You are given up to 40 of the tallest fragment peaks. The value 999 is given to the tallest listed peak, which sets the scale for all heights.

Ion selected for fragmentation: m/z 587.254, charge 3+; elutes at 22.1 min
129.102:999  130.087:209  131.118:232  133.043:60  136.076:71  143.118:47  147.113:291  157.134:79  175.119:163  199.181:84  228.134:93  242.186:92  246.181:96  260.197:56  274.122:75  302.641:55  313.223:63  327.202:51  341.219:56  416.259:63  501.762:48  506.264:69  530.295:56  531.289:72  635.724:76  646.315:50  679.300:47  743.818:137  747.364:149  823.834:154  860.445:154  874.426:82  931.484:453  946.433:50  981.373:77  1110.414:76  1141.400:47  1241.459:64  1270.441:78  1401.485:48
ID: LC(+57.02)EQC(+57.02)ERYDEMVK (prob. 99%)
Chemical formula: C71H114N20O26S3
Bond coverage: 6 of 12
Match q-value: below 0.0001
Source protein: 14-3-3 protein (EmuJ_001192500, A0A068Y0R4)
Position in protein: 16-28
Protein's organism: Echinococcus multilocularis
Observed mass: 1758.740 Da
Ions assigned:
147.113: y(1)+
246.181: y(2)+
506.264: y(4)+
679.300: y(10)++
743.818: y(11)++
823.834: y(12)++
274.122: b(2)+
129.102: y(1)-H2O+
130.087: y(1)-NH3+
133.043: immonium C(cam)
136.076: immonium Y

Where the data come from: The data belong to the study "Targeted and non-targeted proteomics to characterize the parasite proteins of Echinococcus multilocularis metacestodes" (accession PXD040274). The specimen is from Echinococcus multilocularis. The sample: material: metacestode vesicle tissue; method: nanoLC C18, Q Exactive, data-dependent label-free. The proteins were cleaved with trypsin. For these spectra the fragmentation method was HCD.